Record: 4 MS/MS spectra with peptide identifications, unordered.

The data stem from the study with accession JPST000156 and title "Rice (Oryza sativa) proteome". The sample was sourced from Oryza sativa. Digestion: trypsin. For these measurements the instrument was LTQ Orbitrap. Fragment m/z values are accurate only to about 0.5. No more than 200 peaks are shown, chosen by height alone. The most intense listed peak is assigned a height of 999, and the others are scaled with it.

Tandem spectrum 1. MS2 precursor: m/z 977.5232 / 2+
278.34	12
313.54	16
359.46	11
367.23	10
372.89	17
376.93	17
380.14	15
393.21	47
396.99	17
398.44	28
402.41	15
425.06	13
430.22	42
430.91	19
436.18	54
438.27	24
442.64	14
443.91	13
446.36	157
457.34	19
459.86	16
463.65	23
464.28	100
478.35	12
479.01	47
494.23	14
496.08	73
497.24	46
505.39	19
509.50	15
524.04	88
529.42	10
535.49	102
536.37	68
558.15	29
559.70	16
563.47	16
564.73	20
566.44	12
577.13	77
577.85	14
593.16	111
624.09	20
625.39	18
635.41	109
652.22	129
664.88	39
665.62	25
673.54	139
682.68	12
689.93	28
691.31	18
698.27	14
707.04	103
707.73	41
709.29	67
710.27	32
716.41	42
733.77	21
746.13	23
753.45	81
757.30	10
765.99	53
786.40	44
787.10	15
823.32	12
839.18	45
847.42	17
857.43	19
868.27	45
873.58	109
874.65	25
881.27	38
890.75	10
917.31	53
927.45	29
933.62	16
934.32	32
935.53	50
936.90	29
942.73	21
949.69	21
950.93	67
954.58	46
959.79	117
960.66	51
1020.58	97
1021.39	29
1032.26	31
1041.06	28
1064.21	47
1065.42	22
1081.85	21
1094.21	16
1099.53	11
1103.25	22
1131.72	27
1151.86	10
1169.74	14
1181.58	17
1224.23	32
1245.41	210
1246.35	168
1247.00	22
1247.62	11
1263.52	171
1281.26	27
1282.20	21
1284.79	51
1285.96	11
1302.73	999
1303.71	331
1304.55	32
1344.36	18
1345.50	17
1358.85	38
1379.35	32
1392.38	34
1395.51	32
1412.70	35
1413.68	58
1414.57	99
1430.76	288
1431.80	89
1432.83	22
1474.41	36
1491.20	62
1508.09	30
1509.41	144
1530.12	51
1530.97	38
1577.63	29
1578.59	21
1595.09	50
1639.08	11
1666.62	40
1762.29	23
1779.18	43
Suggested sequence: FGGYVQGPQFSLNLSALR
Reliability: 99%
Also possible: none in contention
Mass error: +10.7 ppm; Order taken from the database: F1-V5, P8-Q9, N13-L14, S15-R18
What each peak is: 1302.73 is y12 | 1303.71 is y12 isotope | 1430.76 is y13 | 1245.41 is y11 | 1263.52 is b12-H2O | 1246.35 is y11 isotope | 446.36 is y4 | 673.54 is y6 | 652.22 is b6 | 873.58 is y8 | 635.41 is b6-NH3 | 707.04 is y13-H2O^2+ | 1020.58 is y9 | 1431.80 is y13 isotope | 524.04 is b5 | 709.29 is b7 | 1413.68 is y13-NH3 | 1284.79 is y12-H2O | 786.40 is y7 | 1412.70 is y13-H2O | 710.27 is b7 isotope | 934.32 is b9 | 1577.63 is b15-H2O | 1021.39 is y9 isotope | 874.65 is y8 isotope | 1578.59 is b15-H2O isotope | 1285.96 is y12-H2O isotope

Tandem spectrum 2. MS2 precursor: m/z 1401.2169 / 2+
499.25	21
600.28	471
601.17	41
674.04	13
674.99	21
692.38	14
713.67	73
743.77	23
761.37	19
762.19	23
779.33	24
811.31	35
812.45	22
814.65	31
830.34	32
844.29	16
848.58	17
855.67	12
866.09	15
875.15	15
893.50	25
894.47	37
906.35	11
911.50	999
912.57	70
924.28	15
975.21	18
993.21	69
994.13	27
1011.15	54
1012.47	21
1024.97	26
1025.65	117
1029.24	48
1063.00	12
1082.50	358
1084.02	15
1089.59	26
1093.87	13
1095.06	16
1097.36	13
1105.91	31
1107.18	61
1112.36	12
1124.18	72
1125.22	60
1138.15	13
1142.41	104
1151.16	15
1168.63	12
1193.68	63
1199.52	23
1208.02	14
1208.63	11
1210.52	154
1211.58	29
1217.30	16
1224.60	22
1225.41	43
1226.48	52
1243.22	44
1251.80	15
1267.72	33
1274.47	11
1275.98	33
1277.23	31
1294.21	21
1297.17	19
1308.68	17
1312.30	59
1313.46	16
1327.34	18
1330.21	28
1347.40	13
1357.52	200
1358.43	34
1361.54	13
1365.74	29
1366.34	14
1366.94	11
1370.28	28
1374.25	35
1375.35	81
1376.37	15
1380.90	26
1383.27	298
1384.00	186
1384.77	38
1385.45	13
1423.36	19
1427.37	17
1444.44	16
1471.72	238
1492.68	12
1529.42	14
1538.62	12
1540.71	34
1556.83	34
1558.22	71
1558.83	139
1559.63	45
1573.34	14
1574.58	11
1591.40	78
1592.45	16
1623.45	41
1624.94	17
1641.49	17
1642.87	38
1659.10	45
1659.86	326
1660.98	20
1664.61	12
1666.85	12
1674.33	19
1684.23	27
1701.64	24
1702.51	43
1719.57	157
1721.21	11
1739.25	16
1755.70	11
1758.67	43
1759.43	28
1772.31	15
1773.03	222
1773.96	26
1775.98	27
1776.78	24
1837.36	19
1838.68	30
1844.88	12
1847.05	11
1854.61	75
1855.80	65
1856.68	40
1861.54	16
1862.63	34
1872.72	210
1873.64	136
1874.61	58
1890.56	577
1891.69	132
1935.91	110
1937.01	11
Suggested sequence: SYTNLLSSYITSNFQGNPTITNLPR
Reliability: 99%
Also possible: none in contention
Mass error: +5.7 ppm; Order taken from the database: S1-S7, P18-I20, N22-R25
What each peak is: 911.50 is y8 | 1890.56 is b17 | 600.28 is y5 | 1082.50 is y10 | 1659.86 is y15 | 1471.72 is y13 | 1773.03 is y16 | 1872.72 is b17-H2O | 1357.52 is y12 | 1719.57 is b15 | 1210.52 is y11 | 1558.83 is y14 | 1873.64 is b17-H2O isotope | 1891.69 is b17 isotope | 1025.65 is y9 | 1935.91 is y17 | 1142.41 is b10 | 912.57 is y8 isotope | 1226.48 is b11-NH3 | 1559.63 is y14 isotope | 1758.67 is b16-H2O | 601.17 is y5 isotope | 894.47 is y8-NH3 | 1540.71 is y14-H2O | 1358.43 is y12 isotope | 1211.58 is y11 isotope | 1773.96 is y16 isotope | 893.50 is y8-H2O | 779.33 is b7 | 1701.64 is b15-H2O | 762.19 is b7-NH3 | 499.25 is y4 | 1012.47 is b9-NH3 | 1660.98 is y15 isotope | 1937.01 is y17 isotope

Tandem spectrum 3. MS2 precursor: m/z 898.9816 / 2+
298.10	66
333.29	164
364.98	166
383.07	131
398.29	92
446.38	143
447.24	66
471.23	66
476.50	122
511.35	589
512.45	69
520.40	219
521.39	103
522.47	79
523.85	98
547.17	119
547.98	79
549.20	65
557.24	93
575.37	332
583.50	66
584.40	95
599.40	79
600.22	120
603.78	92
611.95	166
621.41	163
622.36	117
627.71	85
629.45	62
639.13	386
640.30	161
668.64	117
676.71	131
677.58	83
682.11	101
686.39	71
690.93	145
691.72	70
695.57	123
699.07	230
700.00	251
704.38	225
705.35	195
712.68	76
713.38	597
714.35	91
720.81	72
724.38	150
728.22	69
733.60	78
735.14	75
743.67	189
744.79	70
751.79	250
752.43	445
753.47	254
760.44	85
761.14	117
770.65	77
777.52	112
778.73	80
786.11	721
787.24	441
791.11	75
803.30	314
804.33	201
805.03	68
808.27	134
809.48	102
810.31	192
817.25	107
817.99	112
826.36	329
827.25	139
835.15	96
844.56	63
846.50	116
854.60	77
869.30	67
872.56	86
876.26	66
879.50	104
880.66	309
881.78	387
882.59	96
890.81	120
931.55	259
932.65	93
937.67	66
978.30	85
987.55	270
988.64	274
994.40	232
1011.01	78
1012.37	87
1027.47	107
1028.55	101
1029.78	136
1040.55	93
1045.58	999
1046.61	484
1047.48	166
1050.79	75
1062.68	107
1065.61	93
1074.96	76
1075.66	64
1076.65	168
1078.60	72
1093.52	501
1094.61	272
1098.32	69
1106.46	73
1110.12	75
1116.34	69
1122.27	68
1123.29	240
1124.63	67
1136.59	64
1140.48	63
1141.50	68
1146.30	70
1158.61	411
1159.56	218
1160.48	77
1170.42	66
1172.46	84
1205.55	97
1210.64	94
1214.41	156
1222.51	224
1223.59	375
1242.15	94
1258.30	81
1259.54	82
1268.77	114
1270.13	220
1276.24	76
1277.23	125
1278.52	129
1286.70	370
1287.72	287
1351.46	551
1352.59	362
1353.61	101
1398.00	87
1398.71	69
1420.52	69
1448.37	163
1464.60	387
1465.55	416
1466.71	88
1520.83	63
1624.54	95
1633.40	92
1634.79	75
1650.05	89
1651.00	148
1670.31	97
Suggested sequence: [Gln->pyro-Glu]-QISAQQINKVEELWK
Reliability: 99%
Also possible: none in contention
Mass error: +1.0 ppm; Order taken from the database: Q1-A4
What each peak is: 1045.58 is y8 | 511.35 is b5 | 1351.46 is b12 | 1093.52 is b10 | 1046.61 is y8 isotope | 752.43 is b7 | 1465.55 is b13 isotope | 1158.61 is y9 | 1464.60 is b13 | 639.13 is b6 | 1286.70 is y10 | 1352.59 is b12 isotope | 575.37 is y4 | 803.30 is y6 | 1287.72 is y10 isotope | 1094.61 is b10 isotope | 931.55 is y7 | 753.47 is b7 isotope | 994.40 is b9 | 704.38 is y5 | 1222.51 is b11 | 1159.56 is y9 isotope | 804.33 is y6 isotope | 333.29 is y2 | 640.30 is b6 isotope | 1651.00 is b14 | 446.38 is y3 | 383.07 is b4 | 1027.47 is y8-H2O | 1205.55 is b11-NH3 | 932.65 is y7 isotope | 557.24 is y4-H2O | 686.39 is y5-H2O | 512.45 is b5 isotope | 1141.50 is y9-NH3 | 1075.66 is b10-H2O | 1140.48 is y9-H2O

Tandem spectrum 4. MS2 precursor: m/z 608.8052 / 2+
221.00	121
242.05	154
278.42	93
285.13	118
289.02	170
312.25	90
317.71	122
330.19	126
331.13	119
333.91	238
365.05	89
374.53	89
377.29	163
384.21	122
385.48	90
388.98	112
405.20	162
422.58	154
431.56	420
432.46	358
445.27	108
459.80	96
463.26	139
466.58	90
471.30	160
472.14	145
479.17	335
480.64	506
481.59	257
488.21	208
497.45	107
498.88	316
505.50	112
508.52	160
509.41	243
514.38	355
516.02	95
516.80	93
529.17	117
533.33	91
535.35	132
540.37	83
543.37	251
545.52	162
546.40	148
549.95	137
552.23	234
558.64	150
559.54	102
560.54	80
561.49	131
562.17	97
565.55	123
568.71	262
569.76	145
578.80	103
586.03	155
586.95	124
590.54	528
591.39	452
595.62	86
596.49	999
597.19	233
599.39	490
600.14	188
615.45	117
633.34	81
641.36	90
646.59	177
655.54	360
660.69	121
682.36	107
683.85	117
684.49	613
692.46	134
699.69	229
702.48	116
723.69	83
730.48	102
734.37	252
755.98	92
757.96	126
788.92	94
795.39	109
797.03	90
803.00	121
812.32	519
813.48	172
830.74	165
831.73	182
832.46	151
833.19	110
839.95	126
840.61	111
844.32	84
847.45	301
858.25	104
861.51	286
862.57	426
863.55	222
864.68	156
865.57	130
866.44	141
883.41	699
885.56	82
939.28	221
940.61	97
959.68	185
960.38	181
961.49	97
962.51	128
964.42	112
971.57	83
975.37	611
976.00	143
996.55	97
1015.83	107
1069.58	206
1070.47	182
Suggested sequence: GYIAQSGYVMK
Reliability: 99%
Also possible: none in contention
Mass error: +0.0 ppm; Order taken from the database: G1-Y2, Y8-V9, M10-K11
What each peak is: 883.41 is y8 | 684.49 is y6 | 812.32 is y7 | 599.39 is precursor-H2O^2+ | 498.88 is y9^2+ | 597.19 is y5 | 939.28 is b9 | 813.48 is y7 isotope | 377.29 is y3 or a4 | 405.20 is b4 | 221.00 is b2 | 996.55 is y9 | 533.33 is b5 | 540.37 is y4